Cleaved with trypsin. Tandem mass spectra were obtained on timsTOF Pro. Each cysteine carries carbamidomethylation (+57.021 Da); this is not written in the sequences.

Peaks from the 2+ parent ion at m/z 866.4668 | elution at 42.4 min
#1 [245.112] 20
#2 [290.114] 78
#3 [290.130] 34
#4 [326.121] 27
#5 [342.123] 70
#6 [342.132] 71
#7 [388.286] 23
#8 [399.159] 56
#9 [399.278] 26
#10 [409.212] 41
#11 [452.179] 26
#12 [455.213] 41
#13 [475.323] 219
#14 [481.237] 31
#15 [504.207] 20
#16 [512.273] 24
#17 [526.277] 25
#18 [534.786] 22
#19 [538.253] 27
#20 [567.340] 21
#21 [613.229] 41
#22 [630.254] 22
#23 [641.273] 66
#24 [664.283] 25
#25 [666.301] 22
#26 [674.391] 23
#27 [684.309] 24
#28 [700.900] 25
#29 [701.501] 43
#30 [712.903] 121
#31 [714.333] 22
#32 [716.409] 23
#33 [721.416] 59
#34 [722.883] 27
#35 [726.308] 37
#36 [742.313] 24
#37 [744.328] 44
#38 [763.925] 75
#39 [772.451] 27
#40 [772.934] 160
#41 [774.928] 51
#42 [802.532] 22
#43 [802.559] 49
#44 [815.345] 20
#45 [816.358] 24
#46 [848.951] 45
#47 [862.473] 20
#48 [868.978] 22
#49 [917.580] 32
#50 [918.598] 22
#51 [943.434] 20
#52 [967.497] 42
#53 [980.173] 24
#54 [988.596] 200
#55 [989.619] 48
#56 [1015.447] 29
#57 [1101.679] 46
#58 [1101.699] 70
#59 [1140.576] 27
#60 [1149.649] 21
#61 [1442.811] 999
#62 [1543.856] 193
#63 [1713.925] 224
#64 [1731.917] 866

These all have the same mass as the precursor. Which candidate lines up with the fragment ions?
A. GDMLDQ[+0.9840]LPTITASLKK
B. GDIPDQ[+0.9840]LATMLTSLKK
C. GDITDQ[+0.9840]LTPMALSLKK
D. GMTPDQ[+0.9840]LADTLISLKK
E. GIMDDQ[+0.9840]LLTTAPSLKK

Option: D; peptide: GMTPDQ[+0.9840]LADTLISLKK.

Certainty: fairly confident, 95%
Fragment annotation: 388.286 y3 +LKK, 475.323 y4 +S, 701.501 y6 +LI, 802.532 y7 +T, 917.580 y8 +D, 988.596 y9 +A, 1101.679 y10 +L, 1442.811 y13 +PDQ[+0.9840], 1543.856 y14 +T, 290.114 b3 +GMT, 744.328 b7, 815.345 b8 +A, 712.903 y13-H2O++, 763.925 y14-NH3++, 613.229 b6-H2O, 726.308 b7-H2O, 1731.917 prec, 455.213 internal-PDQ[+0.9840]L, 641.273 internal-PDQ[+0.9840]LAD